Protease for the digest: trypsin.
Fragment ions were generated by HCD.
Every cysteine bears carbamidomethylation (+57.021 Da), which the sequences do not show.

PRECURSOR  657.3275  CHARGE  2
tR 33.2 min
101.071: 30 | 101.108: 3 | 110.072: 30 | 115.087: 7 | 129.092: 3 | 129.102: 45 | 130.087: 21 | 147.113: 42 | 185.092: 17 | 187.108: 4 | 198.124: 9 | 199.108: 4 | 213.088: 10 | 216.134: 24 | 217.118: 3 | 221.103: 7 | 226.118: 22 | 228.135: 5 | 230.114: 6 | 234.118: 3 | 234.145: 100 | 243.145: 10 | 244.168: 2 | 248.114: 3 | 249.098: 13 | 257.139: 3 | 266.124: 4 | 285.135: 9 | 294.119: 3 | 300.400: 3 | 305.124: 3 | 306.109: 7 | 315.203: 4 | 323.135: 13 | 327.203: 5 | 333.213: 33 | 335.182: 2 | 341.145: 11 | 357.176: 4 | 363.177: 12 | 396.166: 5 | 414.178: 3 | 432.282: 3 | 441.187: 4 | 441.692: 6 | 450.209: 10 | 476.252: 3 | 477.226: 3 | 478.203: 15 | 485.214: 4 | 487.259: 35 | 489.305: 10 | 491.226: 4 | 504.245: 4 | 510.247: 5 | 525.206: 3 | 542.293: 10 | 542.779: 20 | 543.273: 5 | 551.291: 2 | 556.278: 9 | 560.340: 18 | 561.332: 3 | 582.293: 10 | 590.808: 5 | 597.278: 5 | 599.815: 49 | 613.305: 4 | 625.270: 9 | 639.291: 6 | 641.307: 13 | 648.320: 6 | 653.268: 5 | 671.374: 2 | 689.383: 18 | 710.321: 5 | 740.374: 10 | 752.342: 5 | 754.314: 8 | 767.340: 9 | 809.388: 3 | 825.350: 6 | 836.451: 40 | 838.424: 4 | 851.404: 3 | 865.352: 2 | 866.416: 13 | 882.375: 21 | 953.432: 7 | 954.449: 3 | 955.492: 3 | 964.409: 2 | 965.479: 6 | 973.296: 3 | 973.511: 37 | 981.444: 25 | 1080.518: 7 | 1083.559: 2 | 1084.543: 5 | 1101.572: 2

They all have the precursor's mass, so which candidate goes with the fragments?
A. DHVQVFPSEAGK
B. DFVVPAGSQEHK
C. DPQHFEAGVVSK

Best fit: C
b and y ions with a match: 2 for A, 2 for B and 24 for C.

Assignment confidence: 99%
Fragment assignments: 101.071: imm(Q); 101.108: imm(K); 110.072: imm(H); 129.102: y1-18; 130.087: y1-17; 147.113: y1; 185.092: a2; 187.108: VS internal; 198.124: PQ-28 internal; 213.088: b2; 216.134: y2-18; 217.118: y2-17; 226.118: PQ internal; 228.135: AGV internal; 234.145: y2; 257.139: HF-28 internal; 266.124: QH internal; 285.135: HF internal; 315.203: y3-18; 323.135: b3-18; 327.203: AGVV internal; 333.213: y3; 341.145: b3; 357.176: EAGV internal; 363.177: PQH internal; 396.166: HFE-18 internal; 414.178: HFE internal; 432.282: y4; 441.692: b8^2; 450.209: a4; 478.203: b4; 485.214: HFEA internal; 487.259: y9^2; 489.305: y5; 491.226: b9^2; 510.247: PQHF internal; 542.779: y10-17^2; 551.291: y10^2; 560.340: y6; 590.808: y11-18^2; 597.278: a5; 599.815: y11^2; 625.270: b5; 639.291: PQHFE internal; 648.320: parent-18^2; 671.374: y7-18; 689.383: y7; 710.321: PQHFEA internal; 754.314: b6; 825.350: b7; 836.451: y8; 865.352: b8-17; 882.375: b8; 955.492: y9-18; 964.409: b9-17; 973.511: y9; 981.444: b9; 1080.518: b10; 1083.559: y10-18; 1084.543: y10-17; 1101.572: y10